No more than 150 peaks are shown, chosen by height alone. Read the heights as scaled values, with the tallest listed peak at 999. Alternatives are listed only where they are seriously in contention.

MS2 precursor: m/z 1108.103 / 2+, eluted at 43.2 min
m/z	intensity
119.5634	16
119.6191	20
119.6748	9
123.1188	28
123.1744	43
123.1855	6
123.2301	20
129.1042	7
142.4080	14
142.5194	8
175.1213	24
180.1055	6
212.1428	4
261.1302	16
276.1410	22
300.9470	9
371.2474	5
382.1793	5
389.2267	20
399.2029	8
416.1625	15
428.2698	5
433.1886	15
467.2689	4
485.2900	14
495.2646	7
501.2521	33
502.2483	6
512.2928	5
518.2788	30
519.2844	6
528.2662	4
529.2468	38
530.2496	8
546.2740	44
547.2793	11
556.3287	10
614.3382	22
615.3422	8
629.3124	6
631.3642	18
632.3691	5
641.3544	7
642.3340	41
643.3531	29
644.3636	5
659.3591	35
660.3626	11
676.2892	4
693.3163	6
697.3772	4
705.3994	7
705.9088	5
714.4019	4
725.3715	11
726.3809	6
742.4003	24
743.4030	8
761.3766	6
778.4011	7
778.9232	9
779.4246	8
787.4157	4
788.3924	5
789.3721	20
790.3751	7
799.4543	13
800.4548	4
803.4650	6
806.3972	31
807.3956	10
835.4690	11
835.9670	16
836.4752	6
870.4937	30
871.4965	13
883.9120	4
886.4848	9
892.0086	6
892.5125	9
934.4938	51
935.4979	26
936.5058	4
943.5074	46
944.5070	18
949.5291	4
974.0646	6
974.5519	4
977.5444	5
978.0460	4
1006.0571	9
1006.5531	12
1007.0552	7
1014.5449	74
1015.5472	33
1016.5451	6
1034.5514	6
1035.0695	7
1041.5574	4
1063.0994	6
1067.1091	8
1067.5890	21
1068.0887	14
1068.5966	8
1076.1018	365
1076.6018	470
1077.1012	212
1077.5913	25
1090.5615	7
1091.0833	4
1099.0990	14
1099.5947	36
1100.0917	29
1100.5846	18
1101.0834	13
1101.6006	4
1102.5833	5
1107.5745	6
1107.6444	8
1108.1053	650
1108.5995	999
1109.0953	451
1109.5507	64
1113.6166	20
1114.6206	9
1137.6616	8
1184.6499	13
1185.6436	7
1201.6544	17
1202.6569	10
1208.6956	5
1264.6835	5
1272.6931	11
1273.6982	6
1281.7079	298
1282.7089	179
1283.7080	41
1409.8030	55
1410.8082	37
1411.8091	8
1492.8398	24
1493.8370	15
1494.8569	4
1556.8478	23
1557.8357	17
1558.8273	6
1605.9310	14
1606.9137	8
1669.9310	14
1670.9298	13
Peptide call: FGGGNILM[+15.9949]KPAVAGSGVSAGGPVR
Match probability: 99%
Could also be: none
Molecular formula: C96H159N29O29S | Theoretical neutral mass: 2214.1579 Da | Share of listed intensity explained: 89%
Explained peaks: precursor++ 13C 1108.5995, precursor++ 1108.1053, precursor-CH4SO++ 13C 1076.6018, precursor++ 13C2 1109.0953, precursor-CH4SO++ 1076.1018, y15 1281.7079, precursor-CH4SO++ 13C2 1077.1012, y15 13C 1282.7089, y12 1014.5449, y16 1409.8030, b9 934.4938, y11 943.5074, b6 546.2740, y15 13C2 1283.7080, b7-NH3 642.3340, b6-NH3 529.2468, y16 13C 1410.8082, precursor-NH3++ 1099.5947, b7 659.3591, y12 13C 1015.5472, b8 806.3972, a6 518.2788, b9-CH4SO 870.4937, precursor-NH3++ 13C 1100.0917, b9 13C 935.4979, b8-CH4SO 742.4003, y17-CH4SO 1492.8398, y1 175.1213, y17 1556.8478, internal M[+15.9949]K 276.1410, b8-NH3 789.3721, internal LM[+15.9949]K 389.2267, y13 1113.6166, a7 631.3642, precursor-NH3++ 13C2 1100.5846, y11 13C 944.5070, b12 1201.6544, internal LM[+15.9949] 261.1302, y18++ 13C 835.9670, b5 433.1886, b5-NH3 416.1625, y17-CH4SO 13C 1493.8370, precursor-H2O++ 1099.0990, y5 485.2900, y18 1669.9310, y18-CH4SO 1605.9310, y18 13C 1670.9298, y9 799.4543, y14 1184.6499, precursor-NH3++ 13C3 1101.0834, b9-CH4SO 13C 871.4965, y22++ 13C 1006.5531, y18++ 835.4690, b7 13C 660.3626, b13 1272.6931, b6 13C 547.2793, b8 13C 807.3956, b12 13C 1202.6569, y6 556.3287, y19++ 13C 892.5125, y10 886.4848, y22++ 1006.0571, y17++ 778.9232, y13 13C 1114.6206, y16 13C2 1411.8091, b12-CH4SO 1137.6616, b8-CH4SO 13C 743.4030, b6-NH3 13C 530.2496, y17++ 13C 779.4246, y22++ 13C2 1007.0552, b8-NH3 13C 790.3751, y16++ 705.3994, a8 778.4011, y14 13C 1185.6436, y15++ 641.3544, y19++ 892.0086, y18++ 13C2 836.4752, a6 13C 519.2844, y18-CH4SO++ 803.4650, y12 13C2 1016.5451, b13 13C 1273.6982, a7 13C 632.3691, b8-H2O 788.3924, y21++ 977.5444, b13-CH4SO 1208.6956, y3 371.2474, b11 1102.5833, y4 428.2698, y15-NH3 1264.6835, b9 13C2 936.5058, y21++ 13C 978.0460, b6-H2O 528.2662, y9 13C 800.4548

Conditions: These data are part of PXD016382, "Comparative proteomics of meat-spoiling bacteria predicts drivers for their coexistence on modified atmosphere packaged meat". The sample: material: bacterial cells; medium: meat simulation medium; time: exponential growth phase. Cleavage enzyme: trypsin. Run on Q Exactive HF-X, fragmented with HCD.